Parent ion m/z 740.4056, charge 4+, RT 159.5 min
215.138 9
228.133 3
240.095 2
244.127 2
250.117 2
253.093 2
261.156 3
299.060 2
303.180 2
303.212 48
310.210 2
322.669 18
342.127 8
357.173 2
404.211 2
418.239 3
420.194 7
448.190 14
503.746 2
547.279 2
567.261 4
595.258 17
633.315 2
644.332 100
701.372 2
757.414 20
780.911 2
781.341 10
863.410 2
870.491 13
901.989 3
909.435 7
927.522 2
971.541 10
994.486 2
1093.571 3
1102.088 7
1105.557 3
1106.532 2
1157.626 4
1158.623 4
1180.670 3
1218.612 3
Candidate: (pyro)-QQAHFWKPVLNLDKLWTLIPEDKR
How sure: 99%
Modified residues: cyclisation to pyroglutamate on the N-terminus
Monoisotopic mass: 2957.5916 Da
Mass error: +0.6 ppm
Matched intensity: 87%
Bond coverage: 15 of 23
Peak annotations: 215.14 (internal TL), 228.13 (internal LN), 240.10 (b2), 244.13 (internal DK), 303.21 (y2), 310.21 (internal PVL), 322.67 (y5 2+), 342.13 (internal PED), 418.24 (y3), 420.19 (a4), 448.19 (b4), 503.75 (b8 2+), 547.28 (y4), 567.26 (a5), 595.26 (b5), 644.33 (y5), 757.41 (y6), 781.34 (b6), 870.49 (y7), 909.44 (b7), 927.52 (y15 2+), 971.54 (y8), 1105.56 (b9), 1157.63 (y9), 1158.62 (y9 iso1)

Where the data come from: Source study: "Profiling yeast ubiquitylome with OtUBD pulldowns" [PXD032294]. Organism: Saccharomyces cerevisiae. Recorded for this sample: material: whole cell lysate, affinity pulldown eluate; medium: YPD; time: mid-exponential phase. The proteins underwent trypsin digestion. Note that the instrument was Q Exactive.